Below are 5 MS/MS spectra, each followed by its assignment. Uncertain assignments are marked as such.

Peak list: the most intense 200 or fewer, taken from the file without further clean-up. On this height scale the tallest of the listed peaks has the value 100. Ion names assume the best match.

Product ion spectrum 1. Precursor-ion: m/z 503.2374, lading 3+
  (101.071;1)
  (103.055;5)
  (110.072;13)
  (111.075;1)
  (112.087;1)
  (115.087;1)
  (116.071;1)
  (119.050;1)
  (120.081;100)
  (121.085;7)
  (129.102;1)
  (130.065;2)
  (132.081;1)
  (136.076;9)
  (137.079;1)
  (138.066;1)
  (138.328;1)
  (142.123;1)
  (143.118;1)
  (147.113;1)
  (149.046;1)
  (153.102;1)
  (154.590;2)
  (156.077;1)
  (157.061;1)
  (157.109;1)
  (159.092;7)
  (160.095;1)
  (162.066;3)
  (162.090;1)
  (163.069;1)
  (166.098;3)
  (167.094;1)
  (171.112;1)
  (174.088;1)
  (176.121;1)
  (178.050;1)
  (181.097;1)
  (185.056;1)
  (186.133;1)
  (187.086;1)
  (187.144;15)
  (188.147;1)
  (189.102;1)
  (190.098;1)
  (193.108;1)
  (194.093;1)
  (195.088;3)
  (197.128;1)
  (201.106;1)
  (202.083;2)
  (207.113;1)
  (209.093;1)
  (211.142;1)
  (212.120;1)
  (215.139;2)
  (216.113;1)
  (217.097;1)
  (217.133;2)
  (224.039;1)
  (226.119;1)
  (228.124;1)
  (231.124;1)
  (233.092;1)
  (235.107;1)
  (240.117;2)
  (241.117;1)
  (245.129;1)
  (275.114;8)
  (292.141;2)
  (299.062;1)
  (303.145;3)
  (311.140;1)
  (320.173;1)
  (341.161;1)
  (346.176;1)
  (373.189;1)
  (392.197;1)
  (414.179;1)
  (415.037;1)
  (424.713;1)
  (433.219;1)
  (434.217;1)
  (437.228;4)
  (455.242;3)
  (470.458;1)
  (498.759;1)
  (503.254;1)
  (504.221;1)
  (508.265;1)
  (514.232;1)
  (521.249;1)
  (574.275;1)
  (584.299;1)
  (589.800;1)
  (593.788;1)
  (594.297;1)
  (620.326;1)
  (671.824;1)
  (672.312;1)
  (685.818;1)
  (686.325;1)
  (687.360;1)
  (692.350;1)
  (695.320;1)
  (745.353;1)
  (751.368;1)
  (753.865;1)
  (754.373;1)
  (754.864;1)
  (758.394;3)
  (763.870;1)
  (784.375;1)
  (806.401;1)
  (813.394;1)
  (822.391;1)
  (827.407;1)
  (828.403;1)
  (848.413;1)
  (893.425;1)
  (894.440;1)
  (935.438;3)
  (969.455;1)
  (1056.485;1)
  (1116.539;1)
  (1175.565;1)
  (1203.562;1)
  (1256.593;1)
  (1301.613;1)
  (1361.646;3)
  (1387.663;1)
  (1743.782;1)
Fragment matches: 112.09 -> imm R-NH3, 120.08 -> imm F, 121.09 -> imm F M+1, 129.10 -> y1-H2O+, 136.08 -> imm Y, 137.08 -> imm Y M+1, 147.11 -> y1+, 159.09 -> imm W, 160.10 -> imm W M+1, 167.09 -> y3++, 311.14 -> b4++, 320.17 -> int(YR), 521.25 -> b7-H2O++, 894.44 -> b6-H2O+
Best match: WDYRKYFDADK as its M+1 isotope
Estimated confidence: speculative

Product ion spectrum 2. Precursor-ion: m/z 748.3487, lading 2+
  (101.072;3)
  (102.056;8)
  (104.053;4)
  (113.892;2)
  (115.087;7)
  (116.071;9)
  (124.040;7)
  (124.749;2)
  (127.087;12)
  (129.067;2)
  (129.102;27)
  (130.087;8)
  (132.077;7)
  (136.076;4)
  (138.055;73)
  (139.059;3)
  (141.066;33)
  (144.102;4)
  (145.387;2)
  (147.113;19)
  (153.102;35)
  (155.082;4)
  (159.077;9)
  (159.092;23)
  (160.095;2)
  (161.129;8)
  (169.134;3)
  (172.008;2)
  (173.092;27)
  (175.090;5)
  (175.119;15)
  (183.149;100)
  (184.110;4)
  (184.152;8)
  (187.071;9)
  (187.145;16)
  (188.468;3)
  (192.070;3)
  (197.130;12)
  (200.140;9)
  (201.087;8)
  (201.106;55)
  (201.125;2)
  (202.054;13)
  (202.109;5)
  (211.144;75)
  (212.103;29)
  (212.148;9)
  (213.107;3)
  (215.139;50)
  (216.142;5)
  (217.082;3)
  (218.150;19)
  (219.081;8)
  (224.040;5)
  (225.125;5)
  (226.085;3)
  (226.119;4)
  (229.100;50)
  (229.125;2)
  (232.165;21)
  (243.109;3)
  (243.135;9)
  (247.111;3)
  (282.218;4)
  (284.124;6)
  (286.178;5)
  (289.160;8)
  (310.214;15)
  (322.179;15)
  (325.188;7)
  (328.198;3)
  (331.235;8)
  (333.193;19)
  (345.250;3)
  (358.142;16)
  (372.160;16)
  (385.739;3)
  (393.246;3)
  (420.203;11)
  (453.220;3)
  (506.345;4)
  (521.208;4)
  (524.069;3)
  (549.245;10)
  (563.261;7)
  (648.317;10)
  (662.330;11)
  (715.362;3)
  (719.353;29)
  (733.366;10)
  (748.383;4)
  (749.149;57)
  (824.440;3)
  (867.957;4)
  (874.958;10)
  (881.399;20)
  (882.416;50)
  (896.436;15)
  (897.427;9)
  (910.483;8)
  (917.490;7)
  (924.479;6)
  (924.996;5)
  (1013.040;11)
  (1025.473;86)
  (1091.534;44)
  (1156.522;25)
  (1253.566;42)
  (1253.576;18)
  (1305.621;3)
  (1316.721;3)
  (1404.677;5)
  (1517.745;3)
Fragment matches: 102.06 -> a1+, 104.05 -> imm M, 136.08 -> imm Y, 175.12 -> y1+, 215.14 -> a2+, 216.14 -> a2+ M+1, 225.13 -> b2-H2O+, 243.14 -> b2+, 289.16 -> y2+, 322.18 -> b3-H2O+, 372.16 -> int(PME[Methyl]), 420.20 -> y3+, 453.22 -> b4-H2O+, 549.25 -> y4+, 648.32 -> y5+, 719.35 -> y6+, 882.42 -> y7+, 1025.47 -> y8+, 1156.52 -> y9+, 1253.57 -> y10+
Best match: ELPME[Methyl]YAVEMNR
Estimated confidence: good
Close rivals: ELPMEYAVE[Methyl]MNR - speculative
Positional isomers that this scan does not fully resolve.

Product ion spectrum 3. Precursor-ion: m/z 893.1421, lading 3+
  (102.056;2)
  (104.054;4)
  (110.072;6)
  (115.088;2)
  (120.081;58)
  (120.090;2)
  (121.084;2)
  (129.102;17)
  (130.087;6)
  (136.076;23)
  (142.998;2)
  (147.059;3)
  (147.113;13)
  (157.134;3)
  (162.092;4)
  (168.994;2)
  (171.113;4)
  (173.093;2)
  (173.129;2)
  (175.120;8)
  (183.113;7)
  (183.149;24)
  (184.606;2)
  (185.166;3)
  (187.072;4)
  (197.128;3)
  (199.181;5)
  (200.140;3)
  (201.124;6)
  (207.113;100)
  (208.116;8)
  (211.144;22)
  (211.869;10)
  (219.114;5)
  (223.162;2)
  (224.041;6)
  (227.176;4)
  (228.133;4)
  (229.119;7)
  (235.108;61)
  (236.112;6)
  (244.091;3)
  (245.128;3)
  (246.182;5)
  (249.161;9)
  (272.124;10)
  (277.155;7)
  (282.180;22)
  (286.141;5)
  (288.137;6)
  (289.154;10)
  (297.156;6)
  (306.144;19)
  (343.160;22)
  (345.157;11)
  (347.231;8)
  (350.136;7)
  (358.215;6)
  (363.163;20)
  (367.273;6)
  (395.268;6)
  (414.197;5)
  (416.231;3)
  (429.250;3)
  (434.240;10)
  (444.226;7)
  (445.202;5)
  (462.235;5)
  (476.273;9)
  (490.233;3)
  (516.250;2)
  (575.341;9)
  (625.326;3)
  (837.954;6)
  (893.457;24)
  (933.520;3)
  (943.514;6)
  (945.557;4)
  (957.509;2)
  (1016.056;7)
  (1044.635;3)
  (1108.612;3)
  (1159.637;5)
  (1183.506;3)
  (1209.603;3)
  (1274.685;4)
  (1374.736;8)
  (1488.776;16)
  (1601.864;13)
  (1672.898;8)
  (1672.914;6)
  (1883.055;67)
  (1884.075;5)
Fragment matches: no assignments
Best match: unassigned

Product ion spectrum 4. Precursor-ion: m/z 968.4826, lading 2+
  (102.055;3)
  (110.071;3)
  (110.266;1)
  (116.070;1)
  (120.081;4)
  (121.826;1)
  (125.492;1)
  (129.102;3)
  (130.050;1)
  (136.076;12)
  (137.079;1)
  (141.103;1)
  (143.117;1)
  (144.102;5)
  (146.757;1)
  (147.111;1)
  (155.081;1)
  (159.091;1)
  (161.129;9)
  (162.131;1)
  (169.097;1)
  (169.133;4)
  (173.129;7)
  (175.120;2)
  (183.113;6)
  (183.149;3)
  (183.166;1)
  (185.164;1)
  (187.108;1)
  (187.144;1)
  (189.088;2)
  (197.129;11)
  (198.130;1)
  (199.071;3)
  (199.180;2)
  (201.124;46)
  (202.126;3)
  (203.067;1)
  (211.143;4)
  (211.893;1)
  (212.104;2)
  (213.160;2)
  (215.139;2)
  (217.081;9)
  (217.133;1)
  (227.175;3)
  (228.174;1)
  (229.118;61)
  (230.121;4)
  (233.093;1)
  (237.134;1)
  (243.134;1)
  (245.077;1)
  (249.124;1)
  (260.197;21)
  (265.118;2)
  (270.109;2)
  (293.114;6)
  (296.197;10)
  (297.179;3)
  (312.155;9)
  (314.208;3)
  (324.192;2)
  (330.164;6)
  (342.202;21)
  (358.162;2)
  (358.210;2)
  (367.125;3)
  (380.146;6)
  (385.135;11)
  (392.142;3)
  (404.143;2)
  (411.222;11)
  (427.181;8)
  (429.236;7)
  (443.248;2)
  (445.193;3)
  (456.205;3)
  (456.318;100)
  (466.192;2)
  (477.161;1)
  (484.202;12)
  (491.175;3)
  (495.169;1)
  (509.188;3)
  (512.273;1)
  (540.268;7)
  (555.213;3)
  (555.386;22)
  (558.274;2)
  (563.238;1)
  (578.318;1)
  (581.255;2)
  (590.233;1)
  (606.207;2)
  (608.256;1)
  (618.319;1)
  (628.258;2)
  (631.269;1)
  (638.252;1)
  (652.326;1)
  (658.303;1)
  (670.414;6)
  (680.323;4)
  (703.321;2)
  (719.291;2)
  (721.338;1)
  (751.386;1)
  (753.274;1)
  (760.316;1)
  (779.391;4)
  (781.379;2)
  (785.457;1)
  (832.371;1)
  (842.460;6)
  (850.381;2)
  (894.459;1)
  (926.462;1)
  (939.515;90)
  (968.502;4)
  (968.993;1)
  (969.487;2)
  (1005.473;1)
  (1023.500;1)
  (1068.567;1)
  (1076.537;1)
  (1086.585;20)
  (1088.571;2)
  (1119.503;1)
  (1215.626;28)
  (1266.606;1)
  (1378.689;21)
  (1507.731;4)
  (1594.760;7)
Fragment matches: no assignments
Best match: unidentified

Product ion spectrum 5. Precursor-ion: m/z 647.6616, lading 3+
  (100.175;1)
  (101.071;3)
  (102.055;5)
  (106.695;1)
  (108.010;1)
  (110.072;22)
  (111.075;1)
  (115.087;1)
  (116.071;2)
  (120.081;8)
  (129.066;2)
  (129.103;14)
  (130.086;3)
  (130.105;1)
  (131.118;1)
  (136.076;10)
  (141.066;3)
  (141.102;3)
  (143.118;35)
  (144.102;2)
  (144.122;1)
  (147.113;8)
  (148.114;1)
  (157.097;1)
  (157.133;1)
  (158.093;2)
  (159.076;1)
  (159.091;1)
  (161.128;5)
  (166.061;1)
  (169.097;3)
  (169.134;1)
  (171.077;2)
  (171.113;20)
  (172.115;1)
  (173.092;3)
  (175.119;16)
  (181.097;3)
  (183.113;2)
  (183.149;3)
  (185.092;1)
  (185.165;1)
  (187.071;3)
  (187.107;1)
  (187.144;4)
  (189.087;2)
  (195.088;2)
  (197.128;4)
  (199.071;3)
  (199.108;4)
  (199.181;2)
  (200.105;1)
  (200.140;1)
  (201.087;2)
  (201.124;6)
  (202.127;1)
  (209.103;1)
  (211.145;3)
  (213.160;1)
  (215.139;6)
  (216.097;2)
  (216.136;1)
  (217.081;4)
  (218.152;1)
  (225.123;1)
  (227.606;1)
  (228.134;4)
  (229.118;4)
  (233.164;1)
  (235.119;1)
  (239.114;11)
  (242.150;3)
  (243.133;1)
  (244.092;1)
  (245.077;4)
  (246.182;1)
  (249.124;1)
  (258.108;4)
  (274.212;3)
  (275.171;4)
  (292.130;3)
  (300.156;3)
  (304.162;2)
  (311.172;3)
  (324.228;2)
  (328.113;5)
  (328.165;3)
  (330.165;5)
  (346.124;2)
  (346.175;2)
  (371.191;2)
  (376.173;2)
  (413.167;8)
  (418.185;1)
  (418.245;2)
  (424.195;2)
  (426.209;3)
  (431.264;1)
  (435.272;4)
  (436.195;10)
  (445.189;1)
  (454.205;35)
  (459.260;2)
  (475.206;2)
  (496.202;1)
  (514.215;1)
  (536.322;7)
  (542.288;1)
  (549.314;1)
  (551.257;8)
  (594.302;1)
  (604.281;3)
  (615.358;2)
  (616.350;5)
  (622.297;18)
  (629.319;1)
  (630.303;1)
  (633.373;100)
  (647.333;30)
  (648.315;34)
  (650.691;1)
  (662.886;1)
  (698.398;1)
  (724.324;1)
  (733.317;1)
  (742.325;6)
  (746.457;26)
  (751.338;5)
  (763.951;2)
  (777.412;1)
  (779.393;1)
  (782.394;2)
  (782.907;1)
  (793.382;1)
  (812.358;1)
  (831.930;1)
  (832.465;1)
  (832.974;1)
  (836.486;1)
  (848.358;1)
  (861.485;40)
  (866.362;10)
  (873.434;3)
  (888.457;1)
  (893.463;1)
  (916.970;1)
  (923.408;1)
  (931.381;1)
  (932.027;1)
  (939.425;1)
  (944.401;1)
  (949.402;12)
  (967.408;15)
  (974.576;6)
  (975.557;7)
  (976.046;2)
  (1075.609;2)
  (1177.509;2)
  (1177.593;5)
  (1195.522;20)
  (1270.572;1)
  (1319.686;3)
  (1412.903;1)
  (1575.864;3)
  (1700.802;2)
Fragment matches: no assignments
Best match: no peptide assigned

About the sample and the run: Sample source (organism): Bacillus subtilis subsp. subtilis str. 168. Cleaved with trypsin. MS instrument: Q Exactive.